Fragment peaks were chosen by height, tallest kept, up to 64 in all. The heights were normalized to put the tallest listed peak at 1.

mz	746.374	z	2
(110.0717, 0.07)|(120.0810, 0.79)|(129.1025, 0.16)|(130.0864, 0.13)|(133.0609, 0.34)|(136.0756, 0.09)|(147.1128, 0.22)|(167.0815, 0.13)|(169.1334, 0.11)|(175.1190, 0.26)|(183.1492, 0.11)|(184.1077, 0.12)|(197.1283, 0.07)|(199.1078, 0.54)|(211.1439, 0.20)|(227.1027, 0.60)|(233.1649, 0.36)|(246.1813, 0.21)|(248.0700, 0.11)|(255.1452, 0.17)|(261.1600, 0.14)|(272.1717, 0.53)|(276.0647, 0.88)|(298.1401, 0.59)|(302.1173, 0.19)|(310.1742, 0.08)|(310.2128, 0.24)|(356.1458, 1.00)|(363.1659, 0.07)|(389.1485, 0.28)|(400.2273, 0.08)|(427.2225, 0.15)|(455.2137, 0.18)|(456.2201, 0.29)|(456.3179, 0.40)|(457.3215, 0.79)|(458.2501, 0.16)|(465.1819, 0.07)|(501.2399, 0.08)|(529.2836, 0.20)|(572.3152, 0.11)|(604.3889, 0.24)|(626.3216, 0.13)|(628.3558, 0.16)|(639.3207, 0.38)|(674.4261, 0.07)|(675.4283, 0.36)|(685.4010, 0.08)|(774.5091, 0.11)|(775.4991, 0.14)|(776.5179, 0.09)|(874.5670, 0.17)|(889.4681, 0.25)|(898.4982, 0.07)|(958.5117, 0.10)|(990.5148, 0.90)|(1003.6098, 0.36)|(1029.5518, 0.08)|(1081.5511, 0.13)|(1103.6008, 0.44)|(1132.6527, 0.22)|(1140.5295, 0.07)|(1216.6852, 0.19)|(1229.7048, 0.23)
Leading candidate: DC(cam)LITNFVAWPR
Estimated probability: 99%
Competing matches: nothing close
Molecular formula: C68H102N18O18S
Intensity explained: 33%
Backbone bonds with an ion: 9 of 11
Observed mass: 1490.733 Da
Matched peaks: 990.5148 y8, 276.0647 b2, 120.0810 imm(F), 272.1717 y2, 1103.6008 y9, 389.1485 b3, 175.1190 y1, 889.4681 y7, 529.2836 y4, 1216.6852 y10, 255.1452 y2-NH3, 628.3558 y5, 458.2501 y3, 248.0700 a2, 363.1659 int TNF

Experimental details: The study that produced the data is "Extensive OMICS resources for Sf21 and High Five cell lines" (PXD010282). Species listed for the study: Spodoptera frugiperda and Trichoplusia ni. Sample details: strain: Sf21; material: cells; extract: tryptic peptides, high pH reversed-phase prefractionated; method: MaxQuant Andromeda peak list, HCD FTMS. The digestion used trypsin. Fragment m/z values are singly charged equivalents where a charge could be assigned, and as recorded otherwise.